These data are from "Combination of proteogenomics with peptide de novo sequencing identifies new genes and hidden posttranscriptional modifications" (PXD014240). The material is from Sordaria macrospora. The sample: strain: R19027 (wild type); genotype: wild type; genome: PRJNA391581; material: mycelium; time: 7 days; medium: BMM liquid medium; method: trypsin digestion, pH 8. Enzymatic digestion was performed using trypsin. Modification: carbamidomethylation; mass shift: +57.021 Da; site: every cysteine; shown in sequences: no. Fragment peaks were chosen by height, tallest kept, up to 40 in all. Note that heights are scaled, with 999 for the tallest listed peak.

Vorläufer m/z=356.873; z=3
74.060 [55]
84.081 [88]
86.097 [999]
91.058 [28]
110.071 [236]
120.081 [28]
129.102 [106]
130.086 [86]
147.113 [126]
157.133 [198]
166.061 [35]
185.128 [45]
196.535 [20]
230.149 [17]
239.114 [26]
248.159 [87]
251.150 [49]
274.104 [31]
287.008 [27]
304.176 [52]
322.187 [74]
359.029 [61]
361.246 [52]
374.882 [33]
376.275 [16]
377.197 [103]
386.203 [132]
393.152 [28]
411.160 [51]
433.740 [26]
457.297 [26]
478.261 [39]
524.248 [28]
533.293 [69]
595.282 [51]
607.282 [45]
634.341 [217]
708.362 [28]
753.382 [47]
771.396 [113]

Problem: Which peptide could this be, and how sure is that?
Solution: IAIHTGDITK
How sure: almost certain, 99%
Next best: n/a

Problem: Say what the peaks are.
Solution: y1++ (74.060), immonium K-NH3 (84.081), immonium L/I (86.097), immonium H (110.071), y1-H2O (129.102), y1-NH3 (130.086), y1 (147.113), a2 (157.133), b2 (185.128), y2-H2O (230.149), int HT (239.114), y2 (248.159), int IH (251.150), int TGD (274.104), int AIH (322.187), y3 (361.246), y7-H2O++ (377.197), y7++ (386.203), int HTGD (411.160), y8-H2O++ (433.740), y9++ (478.261), y5 (533.293), y6 (634.341), b7 (708.362), y7-H2O (753.382), y7 (771.396)

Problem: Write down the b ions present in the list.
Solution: b2 and b7.

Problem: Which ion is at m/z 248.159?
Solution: Identity of m/z 248.159: y2 - the last 2 residues (TK), charge 1+.

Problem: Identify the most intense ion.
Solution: m/z 86.097 is assigned as immonium L/I, that is, the immonium ion of leucine or isoleucine.